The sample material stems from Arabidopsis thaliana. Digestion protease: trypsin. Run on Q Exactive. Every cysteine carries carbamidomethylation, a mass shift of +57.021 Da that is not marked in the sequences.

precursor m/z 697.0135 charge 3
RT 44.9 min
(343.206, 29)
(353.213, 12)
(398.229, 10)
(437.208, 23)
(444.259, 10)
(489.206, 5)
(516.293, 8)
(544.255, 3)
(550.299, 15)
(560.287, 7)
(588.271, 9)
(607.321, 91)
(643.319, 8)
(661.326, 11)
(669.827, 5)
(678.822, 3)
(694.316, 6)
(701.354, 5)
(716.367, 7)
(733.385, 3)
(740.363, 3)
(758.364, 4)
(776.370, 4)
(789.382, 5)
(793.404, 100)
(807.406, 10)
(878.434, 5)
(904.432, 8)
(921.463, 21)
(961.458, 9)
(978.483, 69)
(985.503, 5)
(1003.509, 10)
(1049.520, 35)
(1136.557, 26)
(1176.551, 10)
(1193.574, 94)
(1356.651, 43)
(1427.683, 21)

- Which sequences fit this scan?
  GNLLYTAYGSAGQWGLFDR - secure, 99%

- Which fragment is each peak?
  793.404 [y6], 1193.574 [y11], 607.321 [y5], 978.483 [y8], 1356.651 [y12], 1049.520 [y9], 1136.557 [y10], 1427.683 [y13], 921.463 [y7], 550.299 [y4], 1176.551 [y11-NH3], 961.458 [y8-NH3], 904.432 [y7-NH3], 716.367 [b7-NH3], 878.434 [b8-H2O], 669.827 [y12-H2O^2+], 776.370 [y6-NH3], 678.822 [y12^2+], 733.385 [b7]

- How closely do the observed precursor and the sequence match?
  From the calculated m/z, 697.0094, an error of +5.8 ppm follows.

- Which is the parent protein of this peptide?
  Thylakoid lumenal 29 kDa protein, chloroplastic (TL29, P82281), residues 210 to 228 (shared; other genes: 2).

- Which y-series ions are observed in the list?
  y4, y5, y6, y7, y8, y9, y10, y11, y12 and y13.